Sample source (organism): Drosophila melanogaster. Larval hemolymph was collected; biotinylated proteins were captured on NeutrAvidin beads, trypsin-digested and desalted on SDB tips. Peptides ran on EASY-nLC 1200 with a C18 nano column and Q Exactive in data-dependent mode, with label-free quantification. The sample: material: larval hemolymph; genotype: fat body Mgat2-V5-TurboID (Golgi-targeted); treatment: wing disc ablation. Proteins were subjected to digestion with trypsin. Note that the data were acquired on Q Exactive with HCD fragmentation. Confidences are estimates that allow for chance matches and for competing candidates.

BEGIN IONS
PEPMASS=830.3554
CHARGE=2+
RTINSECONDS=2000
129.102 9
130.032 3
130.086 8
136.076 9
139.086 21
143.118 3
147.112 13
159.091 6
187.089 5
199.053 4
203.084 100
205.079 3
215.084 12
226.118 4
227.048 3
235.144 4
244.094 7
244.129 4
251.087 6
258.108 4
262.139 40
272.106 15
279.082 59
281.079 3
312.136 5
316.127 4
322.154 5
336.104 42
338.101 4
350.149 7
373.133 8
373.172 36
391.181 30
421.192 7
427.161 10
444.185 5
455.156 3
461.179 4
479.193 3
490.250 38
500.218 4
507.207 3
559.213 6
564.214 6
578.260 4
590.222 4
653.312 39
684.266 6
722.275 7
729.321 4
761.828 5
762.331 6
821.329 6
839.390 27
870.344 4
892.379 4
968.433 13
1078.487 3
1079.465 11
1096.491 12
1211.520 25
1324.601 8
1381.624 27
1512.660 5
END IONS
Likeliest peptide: M[+15.9949]MGLDQEWYVEDK (0.95) / MM[+15.9949]GLDQEWYVEDK (0.05)
Monoisotopic mass: 1658.6956 Da
Error: +0.4 ppm
Bond coverage: 12 of 12
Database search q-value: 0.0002
Protein's organism: Drosophila melanogaster
Observed mass: 1658.696 Da
Order not shown by the fragments: none
Fragment ions, taking the likeliest candidate: {"y1": 147.112, "y2": 262.139, "y3": 391.181, "y4": 490.250, "y5": 653.312, "y6": 839.390, "y7": 968.433, "y8": 1096.491, "y9": 1211.520, "y10": 1324.601, "y11": 1381.624, "y12": 1512.660, "b2": 279.082, "b3": 336.104, "b5": 564.214, "y1-H2O": 129.102, "y1-NH3": 130.086, "y2-H2O": 244.129, "y3-H2O": 373.172, "y8-H2O": 1078.487, "y8-NH3": 1079.465, "b2-CH4SO": 215.084, "b3-CH4SO": 272.106, "b5-CH4SO": 500.218, "a2": 251.087, "int DQ": 244.094, "int QE": 258.108, "int EW": 316.127, "int WY-CO": 322.154, "int WY": 350.149, "int DQE": 373.133, "int QEW": 444.185, "int EWY-H2O": 461.179, "int EWY": 479.193, "int YVED": 507.207, "int DQEW": 559.213, "int EWYV": 578.260, "Imm-Y": 136.076, "Imm-W": 159.091}